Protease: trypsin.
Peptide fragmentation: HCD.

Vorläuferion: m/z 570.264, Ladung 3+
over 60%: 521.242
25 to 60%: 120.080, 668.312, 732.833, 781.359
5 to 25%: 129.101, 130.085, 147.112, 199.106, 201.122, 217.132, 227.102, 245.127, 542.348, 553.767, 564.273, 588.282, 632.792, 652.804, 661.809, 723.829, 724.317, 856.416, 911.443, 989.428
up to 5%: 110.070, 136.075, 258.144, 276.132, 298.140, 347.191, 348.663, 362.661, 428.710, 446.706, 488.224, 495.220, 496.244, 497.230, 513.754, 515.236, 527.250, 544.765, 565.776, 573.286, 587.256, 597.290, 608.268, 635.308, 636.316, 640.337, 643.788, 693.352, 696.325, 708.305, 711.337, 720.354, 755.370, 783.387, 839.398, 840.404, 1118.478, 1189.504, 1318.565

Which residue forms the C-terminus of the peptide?
K = lysine.

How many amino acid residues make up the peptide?
Number of residues: 15.

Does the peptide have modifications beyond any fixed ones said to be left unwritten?
No modifications to list.

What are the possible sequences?
1) FPEASADRDFPEAEK [99%]

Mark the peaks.
mz,ion
120.080,imm(F)
129.101,y1-H2O+
130.085,y1-NH3+
147.112,y1+
199.106,internal-PE-CO
217.132,a2+
227.102,internal-PE
245.127,b2+
258.144,y2-H2O+
298.140,internal-PEA
347.191,y3+
495.220,b9++
496.244,y8++
521.242,y14+++
573.286,y5+
608.268,b11-H2O++
632.792,y11++
668.312,y12++
708.305,b13-H2O++
720.354,y6+
723.829,y13-H2O++
724.317,y13-NH3++
732.833,y13++
781.359,y14++
989.428,b9+
1118.478,b10-H2O+